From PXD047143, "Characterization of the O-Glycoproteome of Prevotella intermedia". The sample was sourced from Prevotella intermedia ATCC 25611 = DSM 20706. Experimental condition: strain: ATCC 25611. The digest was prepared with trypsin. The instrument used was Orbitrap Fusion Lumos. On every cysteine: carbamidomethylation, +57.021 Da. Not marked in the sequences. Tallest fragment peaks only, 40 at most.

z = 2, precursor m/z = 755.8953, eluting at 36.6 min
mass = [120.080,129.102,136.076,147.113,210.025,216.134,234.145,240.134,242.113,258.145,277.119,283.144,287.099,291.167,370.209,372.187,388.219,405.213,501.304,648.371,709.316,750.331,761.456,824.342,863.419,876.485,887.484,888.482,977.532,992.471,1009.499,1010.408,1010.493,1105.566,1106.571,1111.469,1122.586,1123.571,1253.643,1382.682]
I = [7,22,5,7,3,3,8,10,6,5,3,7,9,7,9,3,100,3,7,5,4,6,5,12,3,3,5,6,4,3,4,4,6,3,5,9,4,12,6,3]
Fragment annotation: 147.113 (y1 +K), 234.145 (y2 +S), 291.167 (y3 +G), 388.219 (y4 +P), 501.304 (y5 +I), 648.371 (y6 +F), 761.456 (y7 +L), 876.485 (y8 +N[+0.9840]), 977.532 (y9 +T), 1106.571 (y10 +E), 1253.643 (y11 +F), 1382.682 (y12 +E), 258.145 (b2 +KE), 405.213 (b3 +F), 750.331 (b6 +ETN[+0.9840]), 863.419 (b7 +L), 1010.493 (b8 +F), 1123.571 (b9 +I), 129.102 (y1-H2O), 216.134 (y2-H2O), 370.209 (y4-H2O), 240.134 (b2-H2O), 992.471 (b8-H2O), 1105.566 (b9-H2O), 242.113 (int(PGS)), 277.119 (int(EF)), 120.080 (imm F)
Possible sequences:
- KEFETN[+0.9840]LFIPGSK	near certain, 99%
Modified residues: deamidation on N6; Calculated monoisotopic mass: 1509.7715 Da; Precursor error: +3.0 ppm; Matched intensity: 78%; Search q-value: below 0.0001; Source protein: succinate dehydrogenase (sdhA, A0A0S3UKA6); Protein's organism: Prevotella intermedia; Observed mass: 1509.776 Da; Order taken from the database: none